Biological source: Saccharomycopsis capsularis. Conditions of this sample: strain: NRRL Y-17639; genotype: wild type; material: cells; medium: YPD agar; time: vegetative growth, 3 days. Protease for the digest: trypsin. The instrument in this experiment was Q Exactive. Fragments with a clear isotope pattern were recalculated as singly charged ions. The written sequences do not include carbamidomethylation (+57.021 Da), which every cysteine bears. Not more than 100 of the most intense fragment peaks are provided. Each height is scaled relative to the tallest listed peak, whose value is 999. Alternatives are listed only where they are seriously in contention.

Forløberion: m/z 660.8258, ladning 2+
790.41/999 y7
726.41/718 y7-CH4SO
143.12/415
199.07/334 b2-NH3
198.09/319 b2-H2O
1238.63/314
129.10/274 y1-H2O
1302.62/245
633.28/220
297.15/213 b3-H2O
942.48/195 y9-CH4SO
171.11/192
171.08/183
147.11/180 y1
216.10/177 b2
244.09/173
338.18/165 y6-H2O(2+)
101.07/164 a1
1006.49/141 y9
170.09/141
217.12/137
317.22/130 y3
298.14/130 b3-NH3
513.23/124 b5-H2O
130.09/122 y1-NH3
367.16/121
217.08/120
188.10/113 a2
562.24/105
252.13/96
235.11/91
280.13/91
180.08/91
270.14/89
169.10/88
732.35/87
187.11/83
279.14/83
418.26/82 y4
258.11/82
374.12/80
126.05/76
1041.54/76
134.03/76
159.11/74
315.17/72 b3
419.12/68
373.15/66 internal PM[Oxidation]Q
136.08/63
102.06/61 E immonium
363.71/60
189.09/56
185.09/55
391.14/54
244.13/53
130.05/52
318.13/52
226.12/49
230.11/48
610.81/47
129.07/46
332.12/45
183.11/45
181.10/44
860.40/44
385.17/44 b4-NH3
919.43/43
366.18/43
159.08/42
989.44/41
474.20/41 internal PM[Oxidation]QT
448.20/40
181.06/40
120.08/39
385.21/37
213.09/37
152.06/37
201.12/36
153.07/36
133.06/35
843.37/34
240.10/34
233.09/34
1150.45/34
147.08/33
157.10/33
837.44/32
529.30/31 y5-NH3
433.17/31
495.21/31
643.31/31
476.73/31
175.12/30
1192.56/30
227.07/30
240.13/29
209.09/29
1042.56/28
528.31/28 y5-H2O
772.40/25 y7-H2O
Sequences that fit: {"QSVSEPM[Oxidation]QTGLK": "near certain"}
Calculated monoisotopic mass: 1319.6391 Da
Mass error: -1.6 ppm
Explained intensity: 47%
Precursor neutral mass: 1319.637 Da